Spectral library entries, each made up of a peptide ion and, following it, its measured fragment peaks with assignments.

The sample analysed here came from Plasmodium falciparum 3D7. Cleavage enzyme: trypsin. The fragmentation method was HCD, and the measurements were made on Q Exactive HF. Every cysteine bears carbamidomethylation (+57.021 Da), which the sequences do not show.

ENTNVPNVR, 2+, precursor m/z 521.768
[74.061,79] [imm T],
[84.045,155] [imm E-H2O],
[84.081,101],
[86.097,170],
[87.056,30] [imm N],
[102.055,102] [a1],
[110.072,53],
[112.087,32] [imm R-NH3],
[120.081,79],
[129.066,33],
[129.102,117],
[130.086,30],
[136.076,87],
[147.112,49],
[158.093,28] [y1-NH3],
[167.055,38],
[171.076,30],
[175.119,195] [y1],
[181.060,64],
[198.087,46],
[199.071,57],
[212.103,77] [internal PN],
[216.097,131] [a2],
[220.280,106],
[220.308,115],
[226.082,165] [b2-H2O],
[227.066,29] [b2-NH3],
[244.093,64] [b2],
[246.156,45],
[248.162,55],
[270.144,28],
[274.187,37] [y2],
[281.123,37],
[291.044,35],
[299.062,50],
[301.059,76],
[309.118,41],
[311.171,49] [internal NVP],
[315.068,28],
[327.131,69] [b3-H2O],
[335.099,28],
[361.073,45],
[371.202,34] [y3-NH3],
[378.140,62],
[379.128,48],
[388.232,73] [y3],
[389.068,35],
[395.167,28],
[396.152,42],
[423.159,66],
[424.151,74],
[431.115,58],
[468.256,113] [y4-NH3],
[475.104,338],
[476.705,36],
[478.197,42],
[485.283,999] [y4],
[503.102,42],
[540.240,37] [b5-H2O],
[584.351,148] [y5],
[594.333,41],
[681.368,28] [y6-NH3],
[698.396,134] [y6],
[799.444,116] [y7]
P(correct): 99%

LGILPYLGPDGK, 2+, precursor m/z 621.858
[86.097,999] [imm L/I],
[87.055,35],
[88.040,38] [imm D],
[89.060,54],
[103.075,57],
[107.049,59],
[120.081,89],
[129.102,89] [y1-H2O],
[130.086,49] [y1-NH3],
[132.076,126],
[133.086,70],
[136.075,88] [imm Y],
[138.091,37],
[143.117,26] [a2],
[145.031,44],
[147.101,25],
[147.113,57] [y1],
[167.069,111],
[171.112,66] [b2],
[178.053,35],
[183.065,28],
[183.149,26] [internal LP-CO],
[187.144,34],
[199.180,49] [internal IL-CO],
[204.134,96] [y2],
[211.143,24] [internal LP],
[213.089,52],
[215.139,24],
[217.136,33],
[225.091,68],
[227.174,30] [internal IL],
[233.128,64] [internal PY-CO],
[239.175,61],
[256.202,35] [a3],
[261.123,89] [internal PY],
[270.107,29] [internal GPD],
[275.080,44],
[278.151,23],
[284.196,302] [b3],
[302.624,26],
[319.131,135],
[364.150,25],
[369.286,50],
[374.207,41] [internal LPY],
[383.194,25] [internal LGPD],
[398.200,29] [y4-H2O],
[416.212,140] [y4],
[423.720,60] [y8++],
[425.220,35],
[455.223,45] [y5-H2O],
[466.135,40],
[473.234,296] [y5],
[473.306,24],
[586.319,173] [y6],
[641.292,53],
[643.306,49] [internal PYLGPD],
[748.321,31],
[749.379,84] [y7],
[754.381,53],
[828.422,26] [y8-H2O],
[846.432,421] [y8],
[867.463,29],
[959.511,62] [y9],
[968.504,40]
P(correct): 99%

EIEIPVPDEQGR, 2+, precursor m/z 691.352
[97.029,28],
[102.055,187] [a1],
[109.029,38],
[110.072,47],
[120.081,53],
[127.039,32],
[129.066,29],
[129.102,75],
[130.050,26],
[130.086,20],
[133.061,29],
[136.076,102],
[143.118,23],
[147.112,34],
[148.060,27],
[169.097,18],
[169.133,120] [internal PV-CO],
[171.112,25],
[175.119,37] [y1],
[185.055,22],
[187.144,29],
[193.097,30],
[197.128,285] [internal PV],
[199.180,22],
[213.087,19] [internal PD],
[215.139,337] [a2],
[216.097,29],
[217.081,21],
[220.343,101],
[225.123,233] [b2-H2O],
[231.060,21],
[240.098,20],
[243.134,249] [b2],
[326.172,56],
[351.163,47] [y6++],
[354.165,141] [b3-H2O],
[360.198,58] [y3],
[364.164,20],
[372.176,267] [b3],
[417.705,32],
[421.186,59],
[431.207,31],
[452.721,26],
[453.221,99],
[466.700,18],
[467.200,38],
[470.191,22] [internal PDEQ],
[480.210,19],
[488.712,54],
[489.233,177],
[534.272,24],
[634.278,22],
[641.292,24],
[649.295,27],
[684.293,40] [y6-NH3],
[701.321,285] [y6],
[764.321,35],
[800.384,26] [y7],
[880.410,37] [y8-NH3],
[897.442,999] [y8],
[984.406,22],
[1010.522,49] [y9],
[1121.557,18] [y10-H2O],
[1139.571,56] [y10]
P(correct): 99%

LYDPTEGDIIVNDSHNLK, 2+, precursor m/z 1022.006
[147.113,99] [y1],
[169.096,101],
[171.112,214] [internal PT-CO],
[173.044,286],
[181.096,210] [internal PT-H2O],
[185.091,129] [internal DP-CO],
[199.108,213] [internal PT],
[201.039,205],
[213.086,160] [internal DP],
[249.159,575] [a2],
[252.107,92] [internal HN],
[277.155,198] [b2],
[296.123,202] [internal DPT-H2O],
[302.579,91],
[310.139,284] [internal PTE-H2O],
[314.133,178] [internal DPT],
[328.149,244] [internal PTE],
[374.238,220] [y3],
[392.180,345] [b3],
[425.165,145],
[443.175,112] [internal DPTE],
[449.212,91],
[450.217,94],
[454.182,151],
[482.187,152],
[500.199,670] [internal PTEGD],
[511.301,230] [y4],
[563.257,199],
[564.262,207],
[585.287,99],
[598.328,509] [y5],
[613.283,245] [internal PTEGDI],
[615.219,163],
[676.345,92],
[677.340,163],
[681.294,102],
[713.359,266] [y6],
[726.364,136],
[728.308,141],
[746.738,130],
[780.358,190],
[792.370,349],
[810.372,98] [y7-NH3],
[817.904,98] [y15-NH3++],
[826.421,444] [y15++],
[827.403,825] [y7],
[891.416,184],
[893.439,147],
[909.445,111] [y8-NH3],
[926.467,999] [y8],
[1004.464,130] [b9],
[1039.551,896] [y9],
[1065.493,92],
[1152.640,360] [y10],
[1178.570,90],
[1267.643,191] [y11],
[1307.642,127] [y12-NH3],
[1324.682,732] [y12],
[1326.668,139],
[1453.729,295] [y13],
[1454.711,177],
[1554.741,122],
[1555.762,153],
[1651.826,334] [y15]
P(correct): 99%